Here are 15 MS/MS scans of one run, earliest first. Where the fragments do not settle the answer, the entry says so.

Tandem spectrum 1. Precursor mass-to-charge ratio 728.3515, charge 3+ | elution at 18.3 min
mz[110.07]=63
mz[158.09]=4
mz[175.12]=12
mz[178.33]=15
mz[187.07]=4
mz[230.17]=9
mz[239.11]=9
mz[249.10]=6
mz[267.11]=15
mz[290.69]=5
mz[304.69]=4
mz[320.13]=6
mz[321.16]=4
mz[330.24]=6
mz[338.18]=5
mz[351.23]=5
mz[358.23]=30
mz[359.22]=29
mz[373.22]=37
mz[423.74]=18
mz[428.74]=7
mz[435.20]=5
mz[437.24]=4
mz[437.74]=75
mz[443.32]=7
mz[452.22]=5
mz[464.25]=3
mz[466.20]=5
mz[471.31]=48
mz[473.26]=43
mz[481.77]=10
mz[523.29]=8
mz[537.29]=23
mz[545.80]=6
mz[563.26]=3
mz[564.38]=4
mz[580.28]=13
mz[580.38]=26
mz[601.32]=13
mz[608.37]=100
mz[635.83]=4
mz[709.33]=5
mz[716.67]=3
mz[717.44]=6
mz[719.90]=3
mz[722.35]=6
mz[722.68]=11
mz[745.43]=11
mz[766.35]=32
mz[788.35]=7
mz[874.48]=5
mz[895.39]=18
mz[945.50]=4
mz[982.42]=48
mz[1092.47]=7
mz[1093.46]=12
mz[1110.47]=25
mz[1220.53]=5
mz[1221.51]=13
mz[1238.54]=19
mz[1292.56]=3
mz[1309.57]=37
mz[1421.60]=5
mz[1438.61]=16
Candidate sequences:
* [TMT6plex]-QLHHEAQQSEGEQNYR [very strong]
Elemental formula: C88[13C]4H140N29[15N]O32; Mass error: -1.3 ppm; Explained intensity: 88%
Fragment ions: imm. H at 110.07, y1-NH3 at 158.09, y1 at 175.12, int. EG at 187.07, cleaved tag at 230.17, int. HE-CO at 239.11, int. HE-H2O at 249.10, int. HE at 267.11, b3^2 at 304.69, y2-NH3 at 321.16, a1 at 330.24, y2 at 338.18, b1 at 358.23, b4^2 at 373.22, b5-H2O^2 at 428.74, y3-NH3 at 435.20, b5^2 at 437.74, a2 at 443.32, y3 at 452.22, b6-H2O^2 at 464.25, int. HEAQ at 466.20, b2 at 471.31, b6^2 at 473.26, b7^2 at 537.29, y4-NH3 at 563.26, y4 at 580.28, a3 at 580.38, b8^2 at 601.32, b3 at 608.37, b9-H2O^2 at 635.83, y5 at 709.33, a4 at 717.44, precursor-H2O^3 at 722.35, precursor-NH3^3 at 722.68, b4 at 745.43, y6 at 766.35, y13^2 at 788.35, b5 at 874.48, y7 at 895.39, b6 at 945.50, y8 at 982.42, y9-H2O at 1092.47, y9-NH3 at 1093.46, y9 at 1110.47, y10-H2O at 1220.53, y10-NH3 at 1221.51, y10 at 1238.54, y11-NH3 at 1292.56, y11 at 1309.57, y12-NH3 at 1421.60, y12 at 1438.61

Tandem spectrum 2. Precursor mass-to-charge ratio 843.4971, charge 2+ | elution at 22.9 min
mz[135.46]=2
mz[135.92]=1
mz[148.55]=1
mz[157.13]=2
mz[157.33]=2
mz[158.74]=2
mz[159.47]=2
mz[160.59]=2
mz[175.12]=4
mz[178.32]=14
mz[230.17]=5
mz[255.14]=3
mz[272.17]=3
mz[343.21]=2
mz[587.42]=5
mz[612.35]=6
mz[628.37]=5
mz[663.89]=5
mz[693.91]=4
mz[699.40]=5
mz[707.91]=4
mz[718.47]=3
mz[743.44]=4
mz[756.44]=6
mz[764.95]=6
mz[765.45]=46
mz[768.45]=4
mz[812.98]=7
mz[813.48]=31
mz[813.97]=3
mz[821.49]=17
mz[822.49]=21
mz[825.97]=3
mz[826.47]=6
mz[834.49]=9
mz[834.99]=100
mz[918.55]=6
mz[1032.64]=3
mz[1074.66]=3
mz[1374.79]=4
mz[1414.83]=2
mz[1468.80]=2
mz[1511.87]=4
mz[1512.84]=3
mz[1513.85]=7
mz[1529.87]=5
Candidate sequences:
* [TMT6plex]-K[TMT6plex]MAERPTAAPR [very strong]
Elemental formula: C67[13C]8H130N20[15N]2O19S; Mass error: -0.9 ppm; Explained intensity: 48%
Fragment ions: y1 at 175.12, cleaved tag at 230.17, y2-NH3 at 255.14, y2 at 272.17, y3 at 343.21, b1 at 587.42, y6 at 612.35, b7-NH3^2 at 628.37, b8-NH3^2 at 663.89, b9-NH3^2 at 699.40, b9^2 at 707.91, b2 at 718.47, b10^2 at 756.44, y7 at 768.45, precursor-H2O^2 at 834.49, precursor-NH3^2 at 834.99, b4 at 918.55, b5 at 1074.66, b9 at 1414.83, b10 at 1511.87

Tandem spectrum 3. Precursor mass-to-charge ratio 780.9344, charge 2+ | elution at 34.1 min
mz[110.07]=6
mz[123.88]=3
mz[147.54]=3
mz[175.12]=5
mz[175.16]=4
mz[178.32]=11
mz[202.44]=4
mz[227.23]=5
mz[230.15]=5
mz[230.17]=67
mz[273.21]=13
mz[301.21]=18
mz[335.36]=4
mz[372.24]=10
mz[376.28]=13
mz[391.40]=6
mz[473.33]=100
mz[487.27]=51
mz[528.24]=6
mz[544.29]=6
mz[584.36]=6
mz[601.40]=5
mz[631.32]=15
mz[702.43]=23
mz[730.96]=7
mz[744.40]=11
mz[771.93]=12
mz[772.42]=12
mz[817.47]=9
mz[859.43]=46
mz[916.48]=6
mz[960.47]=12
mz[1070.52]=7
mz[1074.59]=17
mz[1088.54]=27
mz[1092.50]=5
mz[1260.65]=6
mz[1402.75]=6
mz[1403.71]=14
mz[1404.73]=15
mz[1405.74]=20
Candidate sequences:
* [TMT6plex]-AADGSLDTQPK[TMT6plex] [very strong]
Elemental formula: C61[13C]8H115N15[15N]2O23; Mass error: -1.2 ppm; Explained intensity: 77%
Fragment ions: cleaved tag at 230.17, a1 at 273.21, b1 at 301.21, b2 at 372.24, y1 at 376.28, y2 at 473.33, b3 at 487.27, b4 at 544.29, y3-NH3 at 584.36, b5 at 631.32, y4 at 702.43, b6 at 744.40, precursor-H2O^2 at 771.93, precursor-NH3^2 at 772.42, y5 at 817.47, b7 at 859.43, b8 at 960.47, b9-H2O at 1070.52, y8 at 1074.59, b9 at 1088.54, y10 at 1260.65

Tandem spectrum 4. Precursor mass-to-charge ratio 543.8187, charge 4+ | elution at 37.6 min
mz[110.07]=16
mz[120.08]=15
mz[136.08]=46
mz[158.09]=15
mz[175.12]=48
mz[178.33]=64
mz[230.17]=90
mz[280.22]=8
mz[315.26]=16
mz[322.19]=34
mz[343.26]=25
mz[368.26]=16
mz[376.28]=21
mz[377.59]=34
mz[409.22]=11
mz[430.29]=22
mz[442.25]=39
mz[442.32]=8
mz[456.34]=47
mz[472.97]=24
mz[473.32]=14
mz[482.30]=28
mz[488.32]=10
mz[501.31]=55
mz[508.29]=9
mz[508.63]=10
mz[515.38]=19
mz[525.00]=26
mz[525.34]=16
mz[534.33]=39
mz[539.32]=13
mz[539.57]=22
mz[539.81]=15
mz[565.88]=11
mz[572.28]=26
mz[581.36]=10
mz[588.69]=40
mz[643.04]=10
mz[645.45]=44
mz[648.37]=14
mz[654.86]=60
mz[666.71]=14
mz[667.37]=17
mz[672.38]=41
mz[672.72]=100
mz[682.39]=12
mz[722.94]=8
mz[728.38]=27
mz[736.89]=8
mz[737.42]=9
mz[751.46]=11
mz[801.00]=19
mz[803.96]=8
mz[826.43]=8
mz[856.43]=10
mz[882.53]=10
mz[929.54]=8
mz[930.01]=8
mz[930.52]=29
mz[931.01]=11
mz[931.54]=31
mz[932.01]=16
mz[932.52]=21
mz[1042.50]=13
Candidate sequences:
* [TMT6plex]-K[TMT6plex]GK[TMT6plex]EWQGVYYAR [very strong]
Elemental formula: C93[13C]12H161N22[15N]3O24; Mass error: -0.1 ppm; Explained intensity: 40%
Fragment ions: imm. Y at 136.08, y1-NH3 at 158.09, y1 at 175.12, cleaved tag at 230.17, b4^3 at 377.59, y3 at 409.22, b6^3 at 482.30, b7^3 at 501.31, b8^3 at 534.33, precursor-H2O^4 at 539.32, precursor-NH3^4 at 539.57, precursor-NH3^4 isotope at 539.81, b4^2 at 565.88, y4 at 572.28, b9^3 at 588.69, b10^3 at 643.04, b11^3 at 666.71, b6^2 at 722.94, y6 at 728.38, b7^2 at 751.46, b8^2 at 801.00, y7 at 856.43, b9^2 at 882.53, y8 at 1042.50

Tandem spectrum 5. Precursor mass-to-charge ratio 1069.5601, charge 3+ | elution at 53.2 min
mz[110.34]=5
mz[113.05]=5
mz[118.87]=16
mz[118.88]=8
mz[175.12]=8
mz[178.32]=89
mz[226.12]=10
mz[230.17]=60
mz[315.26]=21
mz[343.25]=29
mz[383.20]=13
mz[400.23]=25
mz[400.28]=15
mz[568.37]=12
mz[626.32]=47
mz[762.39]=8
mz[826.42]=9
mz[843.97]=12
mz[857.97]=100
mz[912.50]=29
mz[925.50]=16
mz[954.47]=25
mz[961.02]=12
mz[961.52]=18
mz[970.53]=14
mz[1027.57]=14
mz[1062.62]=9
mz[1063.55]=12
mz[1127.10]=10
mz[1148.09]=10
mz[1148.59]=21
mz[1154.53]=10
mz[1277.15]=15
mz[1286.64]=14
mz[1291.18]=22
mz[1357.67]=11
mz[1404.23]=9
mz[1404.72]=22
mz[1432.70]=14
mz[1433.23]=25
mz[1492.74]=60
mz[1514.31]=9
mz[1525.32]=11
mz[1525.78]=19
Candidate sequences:
* [TMT6plex]-LGPASAADTGSEAK[TMT6plex]PGALAEGAAEPEPQR [very strong]
Elemental formula: C131[13C]8H226N36[15N]2O48; Mass error: -1.1 ppm; Explained intensity: 71%
Fragment ions: y1 at 175.12, int. PQ at 226.12, cleaved tag at 230.17, a1 at 315.26, b1 at 343.25, y3-NH3 at 383.20, y3 at 400.23, b2 at 400.28, b4 at 568.37, y5 at 626.32, y7 at 826.42, b14^2 at 857.97, b8 at 912.50, y16^2 at 925.50, y9 at 954.47, y17^2 at 961.02, b17-H2O^2 at 961.52, b17^2 at 970.53, precursor-H2O^3 at 1063.55, b20^2 at 1127.10, y21^2 at 1148.09, y21^2 isotope at 1148.59, y11 at 1154.53, b12 at 1286.64, b24^2 at 1291.18, b13 at 1357.67, b26^2 at 1404.23, y28^2 at 1432.70, y15 at 1492.74

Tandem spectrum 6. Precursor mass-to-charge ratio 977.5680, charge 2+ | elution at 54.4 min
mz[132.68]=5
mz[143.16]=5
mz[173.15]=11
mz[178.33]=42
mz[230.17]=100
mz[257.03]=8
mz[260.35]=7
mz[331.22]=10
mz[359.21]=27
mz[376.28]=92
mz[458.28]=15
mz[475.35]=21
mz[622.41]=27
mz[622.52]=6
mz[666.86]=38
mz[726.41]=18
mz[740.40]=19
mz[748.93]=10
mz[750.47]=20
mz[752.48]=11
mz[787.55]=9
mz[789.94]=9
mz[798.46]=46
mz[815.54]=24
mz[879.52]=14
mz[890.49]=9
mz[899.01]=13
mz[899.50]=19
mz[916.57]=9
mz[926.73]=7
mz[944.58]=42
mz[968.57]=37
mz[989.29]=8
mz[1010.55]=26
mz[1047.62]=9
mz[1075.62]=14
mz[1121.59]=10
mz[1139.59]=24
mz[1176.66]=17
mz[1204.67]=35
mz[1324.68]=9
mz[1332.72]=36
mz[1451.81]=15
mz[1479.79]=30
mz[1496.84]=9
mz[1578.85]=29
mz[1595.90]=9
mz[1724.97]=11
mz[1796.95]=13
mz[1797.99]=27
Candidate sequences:
* [TMT6plex]-EVK[TMT6plex]EMEQFVK[TMT6plex] [very strong]
Elemental formula: C80[13C]12H151N16[15N]3O24S; Mass error: +0.0 ppm; Explained intensity: 74%
Fragment ions: cleaved tag at 230.17, a1 at 331.22, b1 at 359.21, y1 at 376.28, b2 at 458.28, y2 at 475.35, y3 at 622.41, b7^2 at 666.86, b8^2 at 740.40, y8^2 at 748.93, y4 at 750.47, a3 at 787.55, b9^2 at 789.94, y9^2 at 798.46, b3 at 815.54, y5 at 879.52, b4 at 944.58, precursor-H2O^2 at 968.57, y6 at 1010.55, b5 at 1075.62, y7-H2O at 1121.59, y7 at 1139.59, a6 at 1176.66, b6 at 1204.67, b7 at 1332.72, b8 at 1479.79, b9 at 1578.85

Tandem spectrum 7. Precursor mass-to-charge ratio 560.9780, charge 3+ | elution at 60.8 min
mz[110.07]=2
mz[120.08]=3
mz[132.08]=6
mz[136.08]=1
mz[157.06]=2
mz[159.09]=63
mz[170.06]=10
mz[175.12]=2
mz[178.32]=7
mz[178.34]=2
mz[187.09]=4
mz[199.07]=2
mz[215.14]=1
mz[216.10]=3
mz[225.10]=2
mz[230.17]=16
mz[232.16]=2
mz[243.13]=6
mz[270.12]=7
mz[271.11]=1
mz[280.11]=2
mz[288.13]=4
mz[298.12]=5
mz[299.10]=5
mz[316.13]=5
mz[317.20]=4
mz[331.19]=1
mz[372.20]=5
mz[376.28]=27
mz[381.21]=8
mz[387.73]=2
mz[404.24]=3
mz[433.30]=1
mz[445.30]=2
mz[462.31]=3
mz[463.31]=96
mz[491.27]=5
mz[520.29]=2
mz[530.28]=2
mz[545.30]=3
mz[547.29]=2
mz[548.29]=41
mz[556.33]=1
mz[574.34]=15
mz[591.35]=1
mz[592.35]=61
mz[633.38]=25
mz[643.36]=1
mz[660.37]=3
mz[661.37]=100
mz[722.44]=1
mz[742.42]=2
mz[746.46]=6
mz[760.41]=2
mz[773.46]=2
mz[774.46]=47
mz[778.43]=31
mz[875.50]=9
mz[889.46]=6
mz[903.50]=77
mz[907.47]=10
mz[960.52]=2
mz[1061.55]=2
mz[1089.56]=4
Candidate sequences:
* [TMT6plex]-SSSGLLEWESK[TMT6plex] [very strong]
Elemental formula: C69[13C]8H123N15[15N]2O24; Mass error: -0.8 ppm; Explained intensity: 88%
Fragment ions: imm. W at 159.09, int. LE-CO at 215.14, cleaved tag at 230.17, y2^2 at 232.16, int. LE at 243.13, int. EW-CO at 288.13, int. EW-H2O at 298.12, int. EW at 316.13, b1 at 317.20, y1 at 376.28, y4-NH3^2 at 381.21, b2 at 404.24, y2-H2O at 445.30, y2 at 463.31, b3 at 491.27, a4 at 520.29, b4-H2O at 530.28, b4 at 548.29, y3-H2O at 574.34, y3 at 592.35, a5 at 633.38, b5-H2O at 643.36, b5 at 661.37, a6 at 746.46, y4-H2O at 760.41, b6 at 774.46, y4 at 778.43, a7 at 875.50, y5-H2O at 889.46, b7 at 903.50, y5 at 907.47

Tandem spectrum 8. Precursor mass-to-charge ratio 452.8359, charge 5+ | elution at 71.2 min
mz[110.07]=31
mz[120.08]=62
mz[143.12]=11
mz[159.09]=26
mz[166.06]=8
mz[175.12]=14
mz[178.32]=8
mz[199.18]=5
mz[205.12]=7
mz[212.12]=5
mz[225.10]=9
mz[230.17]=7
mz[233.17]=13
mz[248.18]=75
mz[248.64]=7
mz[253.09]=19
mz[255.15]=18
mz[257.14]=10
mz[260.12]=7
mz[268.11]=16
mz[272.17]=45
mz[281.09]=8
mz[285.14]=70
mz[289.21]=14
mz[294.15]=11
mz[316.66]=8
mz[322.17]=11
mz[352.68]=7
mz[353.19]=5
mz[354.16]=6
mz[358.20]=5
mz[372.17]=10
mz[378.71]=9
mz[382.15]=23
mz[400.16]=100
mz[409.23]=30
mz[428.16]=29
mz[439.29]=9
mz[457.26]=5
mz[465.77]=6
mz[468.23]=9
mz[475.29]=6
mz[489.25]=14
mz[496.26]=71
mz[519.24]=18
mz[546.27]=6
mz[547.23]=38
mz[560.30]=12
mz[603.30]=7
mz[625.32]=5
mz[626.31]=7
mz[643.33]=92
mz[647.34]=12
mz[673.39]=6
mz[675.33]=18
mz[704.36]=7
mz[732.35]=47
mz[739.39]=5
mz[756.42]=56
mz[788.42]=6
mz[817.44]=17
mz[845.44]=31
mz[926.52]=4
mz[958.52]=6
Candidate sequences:
* [TMT6plex]-FHDFLGDSWGILFSHPR [strong]
Elemental formula: C105[13C]4H151N26[15N]O26; Mass error: +0.1 ppm; Explained intensity: 49%
Fragment ions: imm. H at 110.07, imm. F at 120.08, imm. W at 159.09, y1 at 175.12, y3^2 at 205.12, cleaved tag at 230.17, y4^2 at 248.64, y2-NH3 at 255.15, y2 at 272.17, y5^2 at 322.17, int. FSH-H2O at 354.16, int. FSH at 372.17, y6^2 at 378.71, int. HDF at 400.16, y3 at 409.23, y4 at 496.26, y5-H2O at 625.32, y5-NH3 at 626.31, y5 at 643.33, y6-NH3 at 739.39, y6 at 756.42, y8 at 926.52

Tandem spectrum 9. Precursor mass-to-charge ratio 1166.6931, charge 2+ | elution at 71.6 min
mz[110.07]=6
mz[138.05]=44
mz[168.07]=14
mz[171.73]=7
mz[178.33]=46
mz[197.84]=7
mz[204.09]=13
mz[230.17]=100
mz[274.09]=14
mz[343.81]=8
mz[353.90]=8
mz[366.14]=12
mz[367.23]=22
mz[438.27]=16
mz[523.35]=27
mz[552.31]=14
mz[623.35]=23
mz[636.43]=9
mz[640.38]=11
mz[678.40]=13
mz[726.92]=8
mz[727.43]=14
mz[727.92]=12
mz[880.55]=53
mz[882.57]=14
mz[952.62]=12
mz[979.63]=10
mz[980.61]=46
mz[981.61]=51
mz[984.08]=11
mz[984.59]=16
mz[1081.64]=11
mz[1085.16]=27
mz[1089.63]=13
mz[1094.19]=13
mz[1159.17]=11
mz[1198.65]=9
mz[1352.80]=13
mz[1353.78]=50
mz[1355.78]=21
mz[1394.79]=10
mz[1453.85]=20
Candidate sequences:
* [TMT6plex]-HANAK[TMT6plex]PFEVPFLK[TMT6plex]F [very strong]
Elemental formula: C105[13C]12H177N22[15N]3O24; Mass error: +0.2 ppm; Explained intensity: 53%
Fragment ions: imm. H at 110.07, cleaved tag at 230.17, b1 at 367.23, b2 at 438.27, y2 at 523.35, b3 at 552.31, b4 at 623.35, y3 at 636.43, b9^2 at 726.92, y5 at 880.55, a5 at 952.62, y6 at 979.63, b5 at 980.61, b5 isotope at 981.61, y9 at 1352.80, b8 at 1353.78

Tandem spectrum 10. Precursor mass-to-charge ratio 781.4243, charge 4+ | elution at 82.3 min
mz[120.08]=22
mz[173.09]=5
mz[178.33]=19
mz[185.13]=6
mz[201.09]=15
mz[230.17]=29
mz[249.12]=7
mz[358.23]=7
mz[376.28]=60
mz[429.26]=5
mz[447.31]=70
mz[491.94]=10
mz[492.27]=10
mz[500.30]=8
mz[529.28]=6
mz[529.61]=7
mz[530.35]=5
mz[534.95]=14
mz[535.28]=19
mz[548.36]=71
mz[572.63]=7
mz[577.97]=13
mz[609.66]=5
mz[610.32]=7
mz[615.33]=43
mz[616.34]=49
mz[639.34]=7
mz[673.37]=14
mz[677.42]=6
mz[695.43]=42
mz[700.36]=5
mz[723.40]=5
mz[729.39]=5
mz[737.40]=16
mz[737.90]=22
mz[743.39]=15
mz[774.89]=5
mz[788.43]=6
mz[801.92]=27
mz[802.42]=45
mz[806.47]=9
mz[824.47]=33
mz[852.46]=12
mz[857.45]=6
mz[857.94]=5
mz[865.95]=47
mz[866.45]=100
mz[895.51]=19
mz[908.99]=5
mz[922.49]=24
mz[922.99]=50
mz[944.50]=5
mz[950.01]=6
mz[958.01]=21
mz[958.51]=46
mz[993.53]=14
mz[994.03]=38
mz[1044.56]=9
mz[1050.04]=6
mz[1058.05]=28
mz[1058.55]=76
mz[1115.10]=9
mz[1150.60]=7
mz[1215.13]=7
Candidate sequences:
* [TMT6plex]-QAADQMK[TMT6plex]NQEQLAAELAEFTAK[TMT6plex] [very strong]
Elemental formula: C127[13C]12H227N32[15N]3O43S; Mass error: -0.2 ppm; Explained intensity: 66%
Fragment ions: imm. F at 120.08, int. TA at 173.09, int. LA at 185.13, int. AE at 201.09, cleaved tag at 230.17, int. FT at 249.12, b1 at 358.23, y1 at 376.28, y2 at 447.31, b3 at 500.30, y3-H2O at 530.35, y3 at 548.36, b4 at 615.33, b7^2 at 616.34, b8^2 at 673.37, y4-H2O at 677.42, y4 at 695.43, b9^2 at 737.40, b9^2 isotope at 737.90, b5 at 743.39, b10^2 at 801.92, b10^2 isotope at 802.42, y5-H2O at 806.47, y5 at 824.47, b11^2 at 865.95, y6 at 895.51, b12^2 at 922.49, b12^2 isotope at 922.99, b13^2 at 958.01, b13^2 isotope at 958.51, b14^2 at 993.53, b15^2 at 1058.05

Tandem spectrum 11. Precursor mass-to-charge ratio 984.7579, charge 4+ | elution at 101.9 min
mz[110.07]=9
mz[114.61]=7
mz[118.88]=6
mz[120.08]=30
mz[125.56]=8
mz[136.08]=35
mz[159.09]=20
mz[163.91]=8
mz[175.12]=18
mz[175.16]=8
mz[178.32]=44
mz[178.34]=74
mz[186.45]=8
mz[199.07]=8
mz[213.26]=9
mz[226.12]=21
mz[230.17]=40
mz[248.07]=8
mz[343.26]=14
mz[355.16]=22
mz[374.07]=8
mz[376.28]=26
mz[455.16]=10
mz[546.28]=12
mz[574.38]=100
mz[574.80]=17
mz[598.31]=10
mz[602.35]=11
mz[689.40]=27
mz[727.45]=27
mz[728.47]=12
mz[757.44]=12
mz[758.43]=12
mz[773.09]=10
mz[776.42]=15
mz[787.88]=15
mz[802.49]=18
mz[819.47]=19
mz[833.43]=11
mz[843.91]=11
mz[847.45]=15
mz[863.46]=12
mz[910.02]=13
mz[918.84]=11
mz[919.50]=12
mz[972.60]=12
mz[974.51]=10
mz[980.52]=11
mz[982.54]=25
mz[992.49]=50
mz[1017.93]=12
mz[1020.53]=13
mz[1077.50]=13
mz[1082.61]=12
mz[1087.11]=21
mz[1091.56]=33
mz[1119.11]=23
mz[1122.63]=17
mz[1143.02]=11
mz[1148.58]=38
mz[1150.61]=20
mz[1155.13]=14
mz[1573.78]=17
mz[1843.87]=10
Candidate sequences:
* [TMT6plex]-IMQSSSEVGYDAMAGDFVNM[Oxidation]VEK[TMT6plex]GIIDPTK[TMT6plex] [moderate]
* [TMT6plex]-IMQSSSEVGYDAM[Oxidation]AGDFVNMVEK[TMT6plex]GIIDPTK[TMT6plex] [very weak]
These differ only in where the modification sits.
Fragment ions, taking the likeliest candidate: imm. F at 120.08, imm. Y at 136.08, cleaved tag at 230.17, b1 at 343.26, y1 at 376.28, y3 at 574.38, b3 at 602.35, b4 at 689.40, b5 at 776.42, y5 at 802.49, b6 at 863.46, y12^2 at 910.02, y7 at 972.60, precursor-NH3^4 at 980.52, b7 at 992.49, b8 at 1091.56, y16^2 at 1119.11, b9 at 1148.58

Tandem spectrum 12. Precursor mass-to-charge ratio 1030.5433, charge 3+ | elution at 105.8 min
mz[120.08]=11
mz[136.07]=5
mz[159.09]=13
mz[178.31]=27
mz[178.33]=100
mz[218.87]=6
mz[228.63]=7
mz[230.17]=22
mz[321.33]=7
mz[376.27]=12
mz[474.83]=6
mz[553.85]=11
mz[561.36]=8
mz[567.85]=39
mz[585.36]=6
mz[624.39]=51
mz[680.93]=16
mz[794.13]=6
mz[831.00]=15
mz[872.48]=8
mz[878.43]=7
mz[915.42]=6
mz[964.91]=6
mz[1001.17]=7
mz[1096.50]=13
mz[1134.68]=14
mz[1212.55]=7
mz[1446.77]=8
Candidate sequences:
* [TMT6plex]-K[TMT6plex]YVVGELIWNFADFMTEQSPTR [weak]
Fragment ions: imm. F at 120.08, imm. Y at 136.07, imm. W at 159.09, cleaved tag at 230.17, b6^2 at 567.85, b7^2 at 624.39, b8^2 at 680.93, b10^2 at 831.00, y9 at 1096.50, b6 at 1134.68

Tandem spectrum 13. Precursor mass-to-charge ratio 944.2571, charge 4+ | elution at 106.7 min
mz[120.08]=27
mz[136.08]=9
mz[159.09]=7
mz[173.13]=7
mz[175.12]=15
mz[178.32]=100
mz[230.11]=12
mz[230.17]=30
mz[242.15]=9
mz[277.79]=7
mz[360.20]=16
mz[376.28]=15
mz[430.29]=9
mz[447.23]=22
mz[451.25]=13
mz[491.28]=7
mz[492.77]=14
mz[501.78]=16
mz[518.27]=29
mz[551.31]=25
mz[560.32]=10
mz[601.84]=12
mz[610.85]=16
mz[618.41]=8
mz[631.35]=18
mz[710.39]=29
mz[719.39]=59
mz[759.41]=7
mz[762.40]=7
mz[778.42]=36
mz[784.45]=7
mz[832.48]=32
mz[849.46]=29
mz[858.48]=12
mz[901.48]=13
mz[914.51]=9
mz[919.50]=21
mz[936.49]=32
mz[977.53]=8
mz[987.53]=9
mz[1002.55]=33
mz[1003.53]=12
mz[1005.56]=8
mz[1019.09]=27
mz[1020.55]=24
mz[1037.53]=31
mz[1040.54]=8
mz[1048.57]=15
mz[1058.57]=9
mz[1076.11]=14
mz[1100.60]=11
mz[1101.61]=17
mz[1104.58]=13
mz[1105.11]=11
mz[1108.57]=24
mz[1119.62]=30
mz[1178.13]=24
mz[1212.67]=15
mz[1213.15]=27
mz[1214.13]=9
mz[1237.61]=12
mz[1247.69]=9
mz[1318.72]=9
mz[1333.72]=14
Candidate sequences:
* [TMT6plex]-FNLDLSTVTQAFLK[TMT6plex]NSGELEATSAFLASGQR [very strong]
Elemental formula: C162[13C]8H271N41[15N]2O53; Mass error: -1.3 ppm; Explained intensity: 58%
Fragment ions: imm. F at 120.08, y1 at 175.12, int. TQ at 230.11, cleaved tag at 230.17, y3 at 360.20, y4 at 447.23, b2 at 491.28, y5 at 518.27, y6 at 631.35, b4 at 719.39, y7 at 778.42, b5 at 832.48, y8 at 849.46, b6 at 919.50, y9 at 936.49, b7-H2O at 1002.55, b7-NH3 at 1003.53, b14^2 at 1019.09, b7 at 1020.55, y10 at 1037.53, b15^2 at 1076.11, b8-H2O at 1101.61, y19^2 at 1104.58, y11 at 1108.57, b8 at 1119.62, y20^2 at 1178.13, b18^2 at 1212.67, y12 at 1237.61, b20^2 at 1333.72

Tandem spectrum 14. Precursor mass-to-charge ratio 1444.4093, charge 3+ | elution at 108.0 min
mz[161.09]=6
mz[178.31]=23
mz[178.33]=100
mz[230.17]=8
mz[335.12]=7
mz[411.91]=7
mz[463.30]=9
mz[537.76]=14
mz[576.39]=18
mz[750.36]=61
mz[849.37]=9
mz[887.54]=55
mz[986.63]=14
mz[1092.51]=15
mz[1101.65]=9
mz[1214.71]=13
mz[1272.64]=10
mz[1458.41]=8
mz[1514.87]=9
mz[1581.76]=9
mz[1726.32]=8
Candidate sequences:
* [TMT6plex]-GYQGDPSSALLELLDPEQNANFLDHYLDVPVDLSK[TMT6plex] [weak]
Fragment ions: cleaved tag at 230.17, y2 at 463.30, y3 at 576.39, b5 at 750.36, y6 at 887.54, b9 at 1092.51, y8 at 1101.65, y9 at 1214.71

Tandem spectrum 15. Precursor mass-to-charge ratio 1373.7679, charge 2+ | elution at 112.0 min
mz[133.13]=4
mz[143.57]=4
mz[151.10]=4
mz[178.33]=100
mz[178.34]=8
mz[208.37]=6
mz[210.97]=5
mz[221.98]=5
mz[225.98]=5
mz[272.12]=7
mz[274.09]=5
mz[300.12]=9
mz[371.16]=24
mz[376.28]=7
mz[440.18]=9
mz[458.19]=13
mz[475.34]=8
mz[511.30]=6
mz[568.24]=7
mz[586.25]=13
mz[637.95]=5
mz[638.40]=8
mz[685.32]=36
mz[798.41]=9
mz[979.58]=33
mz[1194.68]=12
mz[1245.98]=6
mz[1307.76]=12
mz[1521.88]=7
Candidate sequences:
* [Acetyl]-ADAASQVLLGSGLTILSQPLMYVK[TMT6plex] [very strong]
Elemental formula: C121[13C]4H209N28[15N]O37S; Mass error: +0.8 ppm; Explained intensity: 57%
Fragment ions: a3 at 272.12, b3 at 300.12, b4 at 371.16, y1 at 376.28, b5-H2O at 440.18, b5 at 458.19, y2 at 475.34, b6-H2O at 568.24, b6 at 586.25, y3 at 638.40, b7 at 685.32, b8 at 798.41, y6 at 979.58, y8 at 1194.68, y9 at 1307.76, y11 at 1521.88

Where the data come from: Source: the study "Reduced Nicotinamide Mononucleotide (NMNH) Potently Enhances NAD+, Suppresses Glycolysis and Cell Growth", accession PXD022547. Derived from Homo sapiens. Sample conditions: material: cultured cells. The proteins underwent trypsin digestion. Measured on Orbitrap Fusion Lumos (HCD).